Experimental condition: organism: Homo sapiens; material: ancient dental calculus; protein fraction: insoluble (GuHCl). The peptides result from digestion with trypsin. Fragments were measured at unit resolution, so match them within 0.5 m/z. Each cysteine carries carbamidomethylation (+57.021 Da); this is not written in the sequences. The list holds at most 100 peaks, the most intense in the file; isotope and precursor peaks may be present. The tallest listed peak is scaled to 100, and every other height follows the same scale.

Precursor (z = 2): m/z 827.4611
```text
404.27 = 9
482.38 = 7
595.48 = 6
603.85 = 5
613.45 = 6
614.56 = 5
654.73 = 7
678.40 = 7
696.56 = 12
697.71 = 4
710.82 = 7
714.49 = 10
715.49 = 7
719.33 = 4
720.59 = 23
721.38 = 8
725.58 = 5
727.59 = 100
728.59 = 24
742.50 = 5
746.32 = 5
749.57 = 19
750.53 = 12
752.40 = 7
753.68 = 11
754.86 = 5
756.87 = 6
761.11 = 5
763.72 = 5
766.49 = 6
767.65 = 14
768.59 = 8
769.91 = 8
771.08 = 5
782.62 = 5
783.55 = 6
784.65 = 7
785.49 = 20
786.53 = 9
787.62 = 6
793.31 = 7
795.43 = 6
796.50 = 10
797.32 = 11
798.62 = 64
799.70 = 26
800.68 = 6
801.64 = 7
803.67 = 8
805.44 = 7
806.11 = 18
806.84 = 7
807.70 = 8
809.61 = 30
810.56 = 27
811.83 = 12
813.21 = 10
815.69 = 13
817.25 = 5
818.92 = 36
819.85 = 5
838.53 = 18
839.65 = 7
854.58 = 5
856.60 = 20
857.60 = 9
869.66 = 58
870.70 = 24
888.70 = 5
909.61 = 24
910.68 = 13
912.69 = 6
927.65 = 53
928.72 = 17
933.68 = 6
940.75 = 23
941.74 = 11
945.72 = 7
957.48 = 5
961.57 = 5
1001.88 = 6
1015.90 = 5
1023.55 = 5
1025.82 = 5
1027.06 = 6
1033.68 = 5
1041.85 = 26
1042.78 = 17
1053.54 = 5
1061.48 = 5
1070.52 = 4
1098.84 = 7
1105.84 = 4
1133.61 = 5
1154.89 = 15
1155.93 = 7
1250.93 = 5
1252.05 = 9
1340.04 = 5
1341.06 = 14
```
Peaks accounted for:
404.27: y3
727.59: y6
798.62: y7
869.66: y8
940.75: y9
1041.85: y10
1154.89: y11
613.45: b5
714.49: b6
785.49: b7
856.60: b8
927.65: b9
482.38: b4-H2O
595.48: b5-H2O
696.56: b6-H2O
838.53: b8-H2O
909.61: b9-H2O
818.92: precursor-H2O^2
697.71: b6-H2O M+1
728.59: y6 M+1
786.53: b7 M+1
799.70: y7 M+1
857.60: b8 M+1
870.70: y8 M+1
910.68: b9-H2O M+1
928.72: b9 M+1
941.74: y9 M+1
1042.78: y10 M+1
1155.93: y11 M+1
Candidates:
1. EQEILTAAAPLIQTR (0.99)
Mods: none; Monoisotopic mass: 1652.9097 Da; Precursor error: -1.3 ppm